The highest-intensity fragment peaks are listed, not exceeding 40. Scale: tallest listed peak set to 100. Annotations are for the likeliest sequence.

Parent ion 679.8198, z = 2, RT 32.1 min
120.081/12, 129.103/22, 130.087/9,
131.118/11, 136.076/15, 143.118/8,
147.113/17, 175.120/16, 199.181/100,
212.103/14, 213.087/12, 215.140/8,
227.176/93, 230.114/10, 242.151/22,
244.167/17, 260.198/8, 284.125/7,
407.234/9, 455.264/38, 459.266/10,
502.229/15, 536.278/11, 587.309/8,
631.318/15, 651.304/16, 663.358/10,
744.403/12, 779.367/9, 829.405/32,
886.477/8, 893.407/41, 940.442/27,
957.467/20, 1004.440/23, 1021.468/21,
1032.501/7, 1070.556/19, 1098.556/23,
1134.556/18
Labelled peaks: y1 +K = 147.113; b6 = 631.318; y1-H2O = 129.103; y1-NH3 = 130.087; imm Y = 136.076
Best match: STIELSTSDYDK 0.60; or something unlisted 0.40
Observed mass: 1357.625 Da

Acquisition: Peptides were produced with trypsin as the protease. Fragmented by HCD.